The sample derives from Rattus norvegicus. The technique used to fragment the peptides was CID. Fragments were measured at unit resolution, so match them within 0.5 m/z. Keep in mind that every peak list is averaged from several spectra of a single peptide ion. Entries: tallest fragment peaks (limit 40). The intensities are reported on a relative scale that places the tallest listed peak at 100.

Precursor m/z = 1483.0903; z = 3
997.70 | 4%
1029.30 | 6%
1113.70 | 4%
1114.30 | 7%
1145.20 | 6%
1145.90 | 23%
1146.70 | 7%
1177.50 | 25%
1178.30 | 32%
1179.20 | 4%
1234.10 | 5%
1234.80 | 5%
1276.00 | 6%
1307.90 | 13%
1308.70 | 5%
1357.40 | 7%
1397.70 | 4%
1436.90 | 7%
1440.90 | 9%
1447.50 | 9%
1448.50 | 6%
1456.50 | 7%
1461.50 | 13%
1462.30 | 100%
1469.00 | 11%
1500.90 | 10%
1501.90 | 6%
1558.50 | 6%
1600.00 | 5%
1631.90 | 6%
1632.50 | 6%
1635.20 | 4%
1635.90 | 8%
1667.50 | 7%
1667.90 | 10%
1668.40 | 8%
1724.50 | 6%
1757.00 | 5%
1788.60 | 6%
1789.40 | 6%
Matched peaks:
ion	m/z
y(18)++	1029.30
b(31)+++	1145.90
y(21)++ or b(32)-H2O+++	1177.50
y(22)++	1234.10
y(23)++	1307.90
y(24)++	1357.40
b(13)	1447.50
b(13) 13C	1448.50
y(27)++	1500.90
y(28)++	1558.50
y(29)++	1631.90
y(30)++	1667.50
y(32)++	1788.60
Ranked matches: {"AADEDELKEIAFDSSLVFIPAEFRPAPLQSM[Oxidation]LPSLM[Oxidation]APLR": "90%"}
Elemental formula: C200H316N48O62S2
Monoisotopic mass: 4446.2491 Da
Cleavages seen: 10 of 39